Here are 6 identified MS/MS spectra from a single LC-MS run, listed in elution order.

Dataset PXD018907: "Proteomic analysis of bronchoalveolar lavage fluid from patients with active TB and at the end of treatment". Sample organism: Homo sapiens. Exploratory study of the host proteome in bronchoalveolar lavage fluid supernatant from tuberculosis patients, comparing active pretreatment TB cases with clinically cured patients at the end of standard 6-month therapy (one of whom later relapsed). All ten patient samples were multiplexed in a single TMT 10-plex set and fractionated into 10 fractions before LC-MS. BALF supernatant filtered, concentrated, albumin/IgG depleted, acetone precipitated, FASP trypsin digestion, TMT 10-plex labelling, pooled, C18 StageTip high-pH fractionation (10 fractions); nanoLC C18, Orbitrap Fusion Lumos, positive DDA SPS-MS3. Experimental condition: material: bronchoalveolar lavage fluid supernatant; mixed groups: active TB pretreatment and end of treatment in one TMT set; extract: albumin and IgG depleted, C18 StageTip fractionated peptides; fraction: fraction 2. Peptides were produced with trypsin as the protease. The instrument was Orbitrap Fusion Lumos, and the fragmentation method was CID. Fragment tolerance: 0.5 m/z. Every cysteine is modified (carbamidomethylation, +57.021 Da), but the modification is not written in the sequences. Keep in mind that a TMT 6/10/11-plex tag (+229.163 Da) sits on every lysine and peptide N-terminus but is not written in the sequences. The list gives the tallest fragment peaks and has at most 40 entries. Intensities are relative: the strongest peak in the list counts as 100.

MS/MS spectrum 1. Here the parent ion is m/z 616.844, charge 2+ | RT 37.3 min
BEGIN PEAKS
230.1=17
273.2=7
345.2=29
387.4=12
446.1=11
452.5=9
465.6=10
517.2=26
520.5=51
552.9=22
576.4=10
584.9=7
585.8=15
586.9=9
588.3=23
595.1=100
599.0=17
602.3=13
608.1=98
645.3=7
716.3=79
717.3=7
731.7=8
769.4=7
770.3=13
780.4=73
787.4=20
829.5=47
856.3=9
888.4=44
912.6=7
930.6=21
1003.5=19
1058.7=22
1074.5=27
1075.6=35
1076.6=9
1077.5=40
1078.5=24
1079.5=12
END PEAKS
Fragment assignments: 608.1 = precursor-H2O++, 716.3 = y6, 829.5 = b6, 888.4 = y8, 345.2 = b1, 517.2 = b3 or y4, 588.3 = b4, 930.6 = b7, 787.4 = y7, 770.3 = y7-NH3, 446.1 = b2, 912.6 = b7-H2O, 769.4 = y7-H2O, 717.3 = y6 13C, 645.3 = y5
Matches: {"DTAAQITQR": "99%"}

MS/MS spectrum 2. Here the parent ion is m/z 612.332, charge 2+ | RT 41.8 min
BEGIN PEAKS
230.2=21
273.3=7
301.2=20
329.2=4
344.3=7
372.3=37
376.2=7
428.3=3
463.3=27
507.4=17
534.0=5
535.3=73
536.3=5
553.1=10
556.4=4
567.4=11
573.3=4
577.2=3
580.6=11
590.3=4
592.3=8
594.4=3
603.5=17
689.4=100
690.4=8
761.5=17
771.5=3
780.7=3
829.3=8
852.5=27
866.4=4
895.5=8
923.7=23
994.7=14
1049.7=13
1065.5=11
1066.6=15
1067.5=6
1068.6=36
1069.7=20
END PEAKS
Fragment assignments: 301.2 = a1, 603.5 = precursor-H2O++, 1049.7 = b7, 567.4 = y4, 895.5 = y7, 273.3 = y2-NH3, 556.4 = b3, 329.2 = b1, 428.3 = b2, 771.5 = b5
Matches: {"VVQTNYDR": "85%"}

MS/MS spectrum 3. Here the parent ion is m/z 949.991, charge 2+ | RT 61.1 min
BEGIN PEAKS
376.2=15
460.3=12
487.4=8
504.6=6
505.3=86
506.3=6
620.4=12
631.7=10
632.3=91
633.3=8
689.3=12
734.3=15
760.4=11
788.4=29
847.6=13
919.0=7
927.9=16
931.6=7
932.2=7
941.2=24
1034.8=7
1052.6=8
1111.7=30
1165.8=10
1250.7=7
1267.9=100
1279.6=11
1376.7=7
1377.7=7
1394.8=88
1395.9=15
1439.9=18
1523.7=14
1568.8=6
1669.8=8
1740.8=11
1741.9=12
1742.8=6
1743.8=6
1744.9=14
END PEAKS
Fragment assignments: 1267.9 = y9, 632.3 = b4, 1394.8 = b11, 505.3 = y2, 1111.7 = y7, 788.4 = b6, 941.2 = precursor-H2O++, 1439.9 = y11, 734.3 = y4, 1395.9 = b11 13C, 376.2 = y1, 1523.7 = b12, 847.6 = y5, 620.4 = y3, 460.3 = b2, 689.3 = b5, 760.4 = a6, 1279.6 = b10, 1165.8 = b9, 1052.6 = b8, 487.4 = y2-H2O, 633.3 = b4 13C, 1250.7 = y9-NH3, 1376.7 = b11-H2O, 931.6 = y6-NH3, 506.3 = y2 13C, 1568.8 = y12
Matches: {"TEGDGVYTLNN[+0.9840]EK": "99%"}

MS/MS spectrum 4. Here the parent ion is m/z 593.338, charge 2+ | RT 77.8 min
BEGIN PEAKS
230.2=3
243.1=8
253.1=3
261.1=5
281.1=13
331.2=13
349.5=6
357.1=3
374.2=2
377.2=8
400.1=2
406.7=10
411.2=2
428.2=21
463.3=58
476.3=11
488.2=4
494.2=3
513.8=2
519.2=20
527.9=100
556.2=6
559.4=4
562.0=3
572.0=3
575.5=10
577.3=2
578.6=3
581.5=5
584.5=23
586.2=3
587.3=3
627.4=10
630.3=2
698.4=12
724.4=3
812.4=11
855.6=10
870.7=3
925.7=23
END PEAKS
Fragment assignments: 925.7 = b8, 584.5 = precursor-H2O++, 428.2 = b2, 331.2 = b1, 698.4 = b6, 812.4 = b7, 855.6 = y9, 627.4 = b5, 243.1 = y2-H2O, 556.2 = b4, 261.1 = y2, 559.4 = y5, 488.2 = y4, 630.3 = y6, 400.1 = a2, 374.2 = y3
Matches: {"TPGAAANLEL": "99%"}

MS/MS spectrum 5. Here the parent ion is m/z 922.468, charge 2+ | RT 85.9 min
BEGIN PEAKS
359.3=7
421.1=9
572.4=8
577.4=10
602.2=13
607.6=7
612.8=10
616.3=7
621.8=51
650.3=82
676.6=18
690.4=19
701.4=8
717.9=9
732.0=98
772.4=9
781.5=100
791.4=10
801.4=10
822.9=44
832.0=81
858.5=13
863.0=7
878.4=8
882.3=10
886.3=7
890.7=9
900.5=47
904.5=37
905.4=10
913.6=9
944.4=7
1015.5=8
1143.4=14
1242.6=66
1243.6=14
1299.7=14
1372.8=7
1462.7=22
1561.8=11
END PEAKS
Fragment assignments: 1242.6 = b9, 900.5 = b6, 1462.7 = b11, 1143.4 = b8, 1299.7 = b10, 1243.6 = b9 13C, 602.2 = y5, 1561.8 = b12, 882.3 = b6-H2O, 801.4 = b5, 913.6 = precursor-H2O++, 701.4 = y6, 1015.5 = b7, 944.4 = y8
Matches: {"SELNQVDQVGYVTY": "99%"}

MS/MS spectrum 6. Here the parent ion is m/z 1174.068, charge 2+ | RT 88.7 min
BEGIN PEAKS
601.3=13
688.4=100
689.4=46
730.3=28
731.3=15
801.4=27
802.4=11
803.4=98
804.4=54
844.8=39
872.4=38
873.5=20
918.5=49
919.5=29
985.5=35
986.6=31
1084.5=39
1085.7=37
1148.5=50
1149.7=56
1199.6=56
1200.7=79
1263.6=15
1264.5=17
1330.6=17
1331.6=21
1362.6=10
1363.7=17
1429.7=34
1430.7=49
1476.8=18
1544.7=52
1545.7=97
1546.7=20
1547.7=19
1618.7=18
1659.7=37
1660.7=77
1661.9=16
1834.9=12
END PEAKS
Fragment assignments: 688.4 = y6, 803.4 = y7, 1199.6 = b9, 804.4 = y7 13C, 1544.7 = b12, 1148.5 = y10, 918.5 = y8, 689.4 = y6 13C, 1084.5 = b8, 872.4 = b6, 1659.7 = b13, 985.5 = b7, 1429.7 = b11, 919.5 = y8 13C, 730.3 = b4, 801.4 = b5, 873.5 = b6 13C, 1546.7 = y14, 1547.7 = y14 13C, 1330.6 = b10, 731.3 = b4 13C, 1263.6 = y11, 601.3 = b3, 802.4 = b5 13C, 1362.6 = y12
Matches: {"DQQEAALVDMVN[+0.9840]DGVEDLR": "99%"}